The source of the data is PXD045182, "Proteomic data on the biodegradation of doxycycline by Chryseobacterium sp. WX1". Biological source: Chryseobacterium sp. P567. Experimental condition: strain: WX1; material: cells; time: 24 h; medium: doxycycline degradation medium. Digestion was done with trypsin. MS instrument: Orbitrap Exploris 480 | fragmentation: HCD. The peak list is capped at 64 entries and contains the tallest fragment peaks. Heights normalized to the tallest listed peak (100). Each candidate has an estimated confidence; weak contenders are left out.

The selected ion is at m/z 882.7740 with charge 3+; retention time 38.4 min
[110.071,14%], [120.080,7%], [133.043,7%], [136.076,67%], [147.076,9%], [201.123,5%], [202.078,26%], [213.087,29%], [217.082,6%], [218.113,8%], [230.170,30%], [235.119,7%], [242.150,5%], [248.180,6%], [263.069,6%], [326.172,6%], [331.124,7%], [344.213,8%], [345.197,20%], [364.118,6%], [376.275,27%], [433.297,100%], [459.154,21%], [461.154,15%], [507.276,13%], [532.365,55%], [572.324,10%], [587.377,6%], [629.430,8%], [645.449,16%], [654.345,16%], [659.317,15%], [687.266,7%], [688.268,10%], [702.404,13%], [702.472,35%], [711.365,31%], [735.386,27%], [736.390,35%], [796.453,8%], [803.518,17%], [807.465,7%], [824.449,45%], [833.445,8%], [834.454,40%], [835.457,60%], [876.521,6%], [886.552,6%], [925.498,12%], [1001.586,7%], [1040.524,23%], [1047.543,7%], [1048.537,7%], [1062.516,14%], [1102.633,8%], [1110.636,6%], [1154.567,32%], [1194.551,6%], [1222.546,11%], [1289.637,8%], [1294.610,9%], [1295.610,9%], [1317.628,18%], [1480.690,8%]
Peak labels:
y1	376.28
y2	433.30
y3	532.37
y4	645.45
y5	702.47
y6	803.52
b1	344.21
b2	507.28
b3	654.35
b4	711.37
b5	824.45
b6	925.50
b7	1040.52
b8	1154.57
b9	1317.63
b10	1480.69
y7-CH4SO	886.55
y8-CH4SO	1001.59
y9-CH4SO	1102.63
a5	796.45
a9	1289.64
internal TD	217.08
internal DM[+15.9949]	263.07
internal TDN	331.12
internal TDM[+15.9949]	364.12
imm(F)	120.08
imm(Y)	136.08
whole tag	230.17
Proposed sequence: [+229.1629]-NYFGITDNYYTDM[+15.9949]TGLVGK[+229.1629] [almost certain]
Molecular formula: C114[13C]8H182N24[15N]2O37S
Monoisotopic mass: 2645.3089 Da
Mass error: -3.3 ppm
Bond coverage: 16 of 18
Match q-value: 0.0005
Observed mass: 2645.300 Da
Residues the ladder does not order: T11-M13